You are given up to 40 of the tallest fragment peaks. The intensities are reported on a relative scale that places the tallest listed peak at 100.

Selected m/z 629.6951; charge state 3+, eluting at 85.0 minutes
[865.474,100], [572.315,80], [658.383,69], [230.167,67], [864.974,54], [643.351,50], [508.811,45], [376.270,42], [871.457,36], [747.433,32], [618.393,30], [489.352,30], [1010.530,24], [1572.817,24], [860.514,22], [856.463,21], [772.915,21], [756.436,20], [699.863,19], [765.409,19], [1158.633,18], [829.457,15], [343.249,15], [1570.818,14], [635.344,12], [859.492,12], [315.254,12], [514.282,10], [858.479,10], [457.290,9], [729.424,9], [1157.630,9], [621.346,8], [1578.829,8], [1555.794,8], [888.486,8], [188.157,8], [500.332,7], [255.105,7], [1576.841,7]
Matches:
1. [+229.1629]-LNDALDRLEELK[+229.1629]: 99%
Monoisotopic mass: 1886.0879 Da | Precursor error: -12.9 ppm | Matched intensity: 65% | Bond coverage: 11 of 11 | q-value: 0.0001
Peak labels: 230.167 = cleaved tag | 315.254 = a1+ | 343.249 = b1+ | 376.270 = y1+ | 457.290 = b2+ | 489.352 = y2+ | 508.811 = y6++ | 514.282 = b7++ | 572.315 = b3+ | 618.393 = y3+ | 635.344 = b9++ | 643.351 = b4+ | 658.383 = y9++ | 699.863 = b10++ | 729.424 = y4-H2O+ | 747.433 = y4+ | 756.436 = b5+ | 772.915 = y11++ | 860.514 = y5+ | 871.457 = b6+ | 1010.530 = b7-NH3+

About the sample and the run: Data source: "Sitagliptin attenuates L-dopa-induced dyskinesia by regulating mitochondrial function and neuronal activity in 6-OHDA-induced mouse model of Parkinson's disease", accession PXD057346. Biological source: Mus musculus. The sample: run type: fraction series; material: striatum; mixed conditions: vehicle + L-dopa and sitagliptin + L-dopa; fraction: fraction 01. Cleaved with trypsin. Spectra were recorded on Orbitrap Exploris 240 using HCD fragmentation.